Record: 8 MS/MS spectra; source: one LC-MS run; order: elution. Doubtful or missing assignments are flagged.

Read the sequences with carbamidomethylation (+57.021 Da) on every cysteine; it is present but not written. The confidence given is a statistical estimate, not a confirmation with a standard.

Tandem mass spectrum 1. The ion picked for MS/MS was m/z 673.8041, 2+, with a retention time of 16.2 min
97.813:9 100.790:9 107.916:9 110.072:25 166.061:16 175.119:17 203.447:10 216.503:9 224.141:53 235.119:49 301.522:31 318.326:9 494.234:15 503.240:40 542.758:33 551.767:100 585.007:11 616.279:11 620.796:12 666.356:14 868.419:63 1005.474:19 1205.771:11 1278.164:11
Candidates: {"DEPHSDAEKYR": 0.99}
Formula: C56H83N17O22 | Precursor error: +2.8 ppm | Explained intensity: 64% | Protein's organism: Streptomyces peucetius | Measured neutral mass: 1345.594 Da | Order not shown by the fragments: D1-E2, S5-D6, A7-Y10
Peaks accounted for: {"y9^2": 551.767, "y7": 868.419, "int(PH)": 235.119, "y8^2": 503.240, "y9-18^2": 542.758, "imm. H": 110.072, "y8": 1005.474, "y1": 175.119, "y8-18^2": 494.234, "y5": 666.356}

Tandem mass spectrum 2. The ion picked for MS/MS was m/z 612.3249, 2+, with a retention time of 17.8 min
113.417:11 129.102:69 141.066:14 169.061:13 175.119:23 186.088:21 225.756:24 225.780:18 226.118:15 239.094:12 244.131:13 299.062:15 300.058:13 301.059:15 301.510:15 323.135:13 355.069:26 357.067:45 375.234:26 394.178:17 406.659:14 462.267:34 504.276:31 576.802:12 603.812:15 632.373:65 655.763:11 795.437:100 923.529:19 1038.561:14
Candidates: {"ANDKYKELSR": 0.99}
Formula: C52H86N16O18 | Precursor error: +3.8 ppm | Explained intensity: 53% | Measured neutral mass: 1222.635 Da | Order not shown by the fragments: L8-S9
Peaks accounted for: {"y6": 795.437, "y5": 632.373, "y7^2": 462.267, "y4": 504.276, "y3": 375.234, "y1": 175.119, "b2": 186.088, "y7": 923.529, "parent-17^2": 603.812, "y8": 1038.561, "int(DK)": 244.131, "b2-17": 169.061, "y9^2": 576.802}

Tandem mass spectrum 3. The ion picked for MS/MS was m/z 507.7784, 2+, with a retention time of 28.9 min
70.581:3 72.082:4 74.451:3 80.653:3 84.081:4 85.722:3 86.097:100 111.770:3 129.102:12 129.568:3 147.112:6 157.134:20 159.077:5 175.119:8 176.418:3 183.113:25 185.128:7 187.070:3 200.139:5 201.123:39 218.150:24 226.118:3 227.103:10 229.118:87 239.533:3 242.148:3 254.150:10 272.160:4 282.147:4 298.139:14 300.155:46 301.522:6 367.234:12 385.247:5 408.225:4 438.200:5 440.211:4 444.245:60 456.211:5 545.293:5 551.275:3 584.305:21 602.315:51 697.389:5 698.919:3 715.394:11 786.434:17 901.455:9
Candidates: {"LDALGTPEAK": 0.50, "IDALGTPEAK": 0.50}
Measured neutral mass: 1013.542 Da
Peaks accounted for (best match): {"imm. L/I": 86.097, "b2": 229.118, "y4": 444.245, "y6": 602.315, "b3": 300.155, "a2": 201.123, "y2": 218.150, "y6-18": 584.305, "int(AL-28)": 157.134, "y8": 786.434, "int(PEA)": 298.139, "y1-18": 129.102, "y7": 715.394, "int(PE)": 227.103, "y9": 901.455, "int(AL)": 185.128, "y1": 147.112, "int(GT)": 159.077, "y5": 545.293, "y2-18": 200.139, "y7-18": 697.389, "a3": 272.160, "b3-18": 282.147, "imm. K-17": 84.081, "int(DA)": 187.070, "int(ALG)": 242.148}

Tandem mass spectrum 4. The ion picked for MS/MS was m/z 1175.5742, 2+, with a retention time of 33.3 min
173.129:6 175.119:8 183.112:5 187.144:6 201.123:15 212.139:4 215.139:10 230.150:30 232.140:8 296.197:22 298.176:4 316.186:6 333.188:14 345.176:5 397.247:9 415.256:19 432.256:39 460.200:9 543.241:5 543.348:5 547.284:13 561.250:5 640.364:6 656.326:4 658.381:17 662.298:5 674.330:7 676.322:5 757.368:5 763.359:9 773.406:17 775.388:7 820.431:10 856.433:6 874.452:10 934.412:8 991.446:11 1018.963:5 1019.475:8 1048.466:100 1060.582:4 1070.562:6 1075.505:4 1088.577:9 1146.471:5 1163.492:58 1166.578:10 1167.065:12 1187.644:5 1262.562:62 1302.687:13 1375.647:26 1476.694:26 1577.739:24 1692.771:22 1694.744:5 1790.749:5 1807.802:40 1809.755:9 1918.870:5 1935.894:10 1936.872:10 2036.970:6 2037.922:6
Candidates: {"VTITKDDTTIVDGGGNSEDVTGR": 0.99}
Formula: C95H160N28O41 | Precursor error: +1.8 ppm | Explained intensity: 90% | Measured neutral mass: 2349.134 Da | Order not shown by the fragments: V1-T2, G15-N16
Peaks accounted for: {"y11": 1048.466, "y13": 1262.562, "y12": 1163.492, "y18": 1807.802, "y4": 432.256, "int(TK)": 230.150, "y14": 1375.647, "y15": 1476.694, "y16": 1577.739, "y17": 1692.771, "b3-18": 296.197, "b4": 415.256, "b7": 773.406, "b6": 658.381, "b2": 201.123, "y3": 333.188, "b12": 1302.687, "y5": 547.284, "parent-17^2": 1167.065, "y10": 991.446, "parent-18^2": 1166.578, "int(TI)": 215.139, "y19": 1935.894, "b8": 874.452, "int(TKDD)": 460.200, "b4-18": 397.247, "y7": 763.359, "b10": 1088.577, "y9": 934.412, "y2": 232.140, "y1": 175.119, "b6-18": 640.364, "b8-18": 856.433, "a2": 173.129, "int(TIT)": 316.186, "b10-18": 1070.562, "int(TI-28)": 187.144, "y12-17": 1146.471, "int(TKD)": 345.176, "y20^2": 1018.963, "y18-17": 1790.749, "b19": 1918.870, "b2-18": 183.112, "y6": 676.322, "b11": 1187.644, "b5": 543.348, "y21^2": 1075.505, "int(TK-18)": 212.139, "a10": 1060.582, "int(TIT-18)": 298.176}

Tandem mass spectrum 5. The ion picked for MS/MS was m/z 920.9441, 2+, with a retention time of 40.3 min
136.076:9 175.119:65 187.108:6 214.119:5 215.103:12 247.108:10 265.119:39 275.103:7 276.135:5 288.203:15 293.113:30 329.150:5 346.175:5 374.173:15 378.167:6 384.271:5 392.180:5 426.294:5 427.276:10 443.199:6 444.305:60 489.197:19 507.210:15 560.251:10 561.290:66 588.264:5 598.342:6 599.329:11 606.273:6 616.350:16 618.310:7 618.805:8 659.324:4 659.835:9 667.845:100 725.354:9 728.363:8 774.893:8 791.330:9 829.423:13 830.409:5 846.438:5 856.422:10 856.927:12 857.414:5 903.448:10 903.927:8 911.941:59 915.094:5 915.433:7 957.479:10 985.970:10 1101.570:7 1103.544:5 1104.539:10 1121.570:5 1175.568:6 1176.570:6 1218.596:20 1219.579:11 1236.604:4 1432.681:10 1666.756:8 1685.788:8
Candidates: {"EYVDVNFQTEGDLRR": 0.99}
Formula: C79H121N23O28 | Precursor error: -0.8 ppm | Explained intensity: 81% | Protein's organism: Streptomyces peucetius | Measured neutral mass: 1839.874 Da | Order not shown by the fragments: F7-Q8, T9-E10, G11-D12, L13-R14
Peaks accounted for: {"y11^2": 667.845, "y9^2": 561.290, "y1": 175.119, "y3": 444.305, "parent-18^2": 911.941, "a2": 265.119, "b2": 293.113, "y10-17": 1218.596, "b4-18": 489.197, "y5": 616.350, "b3-18": 374.173, "b4": 507.210, "y7-17": 829.423, "int(VD)": 215.103, "y14^2 iso1": 856.927, "y5-17": 599.329, "y12-17": 1432.681, "y8-17": 957.479, "y3-17": 427.276, "y14^2": 856.422, "y9-17": 1104.539, "y12^2": 725.354, "imm. Y": 136.076, "b14": 1666.756, "y6-17": 728.363, "y13^2": 774.893, "y10^2": 618.310, "b2-18": 275.103, "int(VD-28)": 187.108, "int(YVD)": 378.167, "b5": 606.273, "y5-18": 598.342, "y7": 846.438, "int(VN)": 214.119, "int(FQ)": 276.135, "b5-18": 588.264, "y9": 1121.570, "y9-18": 1103.544, "y3-18": 426.294, "b3": 392.180, "y11-17^2": 659.324}

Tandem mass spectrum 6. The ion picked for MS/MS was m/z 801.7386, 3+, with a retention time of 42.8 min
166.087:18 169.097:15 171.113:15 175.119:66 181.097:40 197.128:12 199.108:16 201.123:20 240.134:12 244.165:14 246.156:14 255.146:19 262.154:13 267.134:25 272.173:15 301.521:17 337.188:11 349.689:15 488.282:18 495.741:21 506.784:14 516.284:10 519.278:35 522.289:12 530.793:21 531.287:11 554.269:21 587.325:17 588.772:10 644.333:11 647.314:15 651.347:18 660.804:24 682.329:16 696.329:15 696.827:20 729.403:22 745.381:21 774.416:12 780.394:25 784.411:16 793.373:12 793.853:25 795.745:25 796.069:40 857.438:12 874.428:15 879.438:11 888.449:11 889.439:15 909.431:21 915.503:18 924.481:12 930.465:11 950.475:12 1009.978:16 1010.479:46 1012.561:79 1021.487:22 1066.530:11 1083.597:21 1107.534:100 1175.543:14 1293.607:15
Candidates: {"QRRQEYEAMQAPSVGGVMLPR": 0.90}
Formula: C101H167N33O31S2 | Precursor error: -0.3 ppm | Explained intensity: 36% | Protein's organism: Streptomyces peucetius | Measured neutral mass: 2402.194 Da | Order not shown by the fragments: Q1-E5, Y6-E7, A8-Q10, S13-V14, G15-M18
Peaks accounted for: {"y10": 1012.561, "y1": 175.119, "parent-17^3": 796.069, "parent-18^3": 795.745, "b10^2": 660.804, "y7": 729.403, "y17-17^2": 909.431, "b7^2": 495.741, "y11": 1083.597, "b11^2 iso1": 696.827, "y2-17": 255.146, "y9": 915.503, "b18^2": 1009.978, "y2": 272.173, "b5^2": 349.689, "b11^2": 696.329, "y10^2": 506.784, "b9-17": 1175.543, "b19^2": 1066.530}

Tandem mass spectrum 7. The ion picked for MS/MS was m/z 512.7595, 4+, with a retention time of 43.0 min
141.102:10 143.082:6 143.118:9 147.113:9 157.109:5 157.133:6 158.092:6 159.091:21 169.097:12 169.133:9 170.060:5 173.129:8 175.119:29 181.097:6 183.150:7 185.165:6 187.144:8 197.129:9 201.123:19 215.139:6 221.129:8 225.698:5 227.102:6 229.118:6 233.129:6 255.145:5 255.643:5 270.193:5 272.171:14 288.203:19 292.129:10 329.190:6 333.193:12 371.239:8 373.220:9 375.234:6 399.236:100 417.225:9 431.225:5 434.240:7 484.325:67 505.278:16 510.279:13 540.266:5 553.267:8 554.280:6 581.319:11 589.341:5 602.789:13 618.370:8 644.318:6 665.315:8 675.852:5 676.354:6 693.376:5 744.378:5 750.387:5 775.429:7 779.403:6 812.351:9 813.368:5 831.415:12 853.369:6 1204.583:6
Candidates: {"YQVHHPVLDDPELATWK": 0.90}
Formula: C95H138N24O27 | Precursor error: -3.6 ppm | Explained intensity: 17% | Measured neutral mass: 2047.009 Da | Order not shown by the fragments: Y1-Q2, V3-H5, P6-V7, L8-D10, P11-E12
Peaks accounted for: {"imm. W": 159.091, "y4": 505.278, "b10^2": 602.789, "y2": 333.193, "b2": 292.129, "y1": 147.113, "y5": 618.370, "b5": 665.315, "y3": 434.240, "b10": 1204.583, "b7^2": 431.225}

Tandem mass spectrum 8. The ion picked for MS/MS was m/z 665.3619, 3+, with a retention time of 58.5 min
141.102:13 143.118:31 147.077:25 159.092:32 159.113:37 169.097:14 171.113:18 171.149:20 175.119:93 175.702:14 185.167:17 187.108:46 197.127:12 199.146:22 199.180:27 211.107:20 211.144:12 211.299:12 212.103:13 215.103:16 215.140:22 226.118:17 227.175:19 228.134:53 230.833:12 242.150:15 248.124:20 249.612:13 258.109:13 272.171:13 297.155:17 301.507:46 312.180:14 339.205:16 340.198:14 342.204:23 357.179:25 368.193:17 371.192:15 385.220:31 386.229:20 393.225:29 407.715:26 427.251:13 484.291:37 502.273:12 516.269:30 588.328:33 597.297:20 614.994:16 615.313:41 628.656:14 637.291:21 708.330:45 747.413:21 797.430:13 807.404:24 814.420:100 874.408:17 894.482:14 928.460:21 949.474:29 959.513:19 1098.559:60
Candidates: {"VQELLDVVGLNPEYIHR": 0.99}
Formula: C90H144N24O27 | Precursor error: +0.3 ppm | Explained intensity: 31% | Measured neutral mass: 1993.064 Da | Order not shown by the fragments: V1-Q2, L4-V7, G9-L10, P12-E13, Y14-I15
Peaks accounted for: {"y6": 814.420, "y1": 175.119, "y9": 1098.559, "b2": 228.134, "y4": 588.328, "y6^2": 407.715, "b3": 357.179, "int(LLD)": 342.204, "y7": 928.460, "b2-17": 211.107, "int(QEL)": 371.192, "y2": 312.180, "b7": 797.430}

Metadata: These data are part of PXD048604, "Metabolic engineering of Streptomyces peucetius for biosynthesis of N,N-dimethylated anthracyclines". Derived from Streptomyces peucetius subsp. caesius. Digestion: trypsin. Fragmentation: HCD; instrument: Q Exactive HF.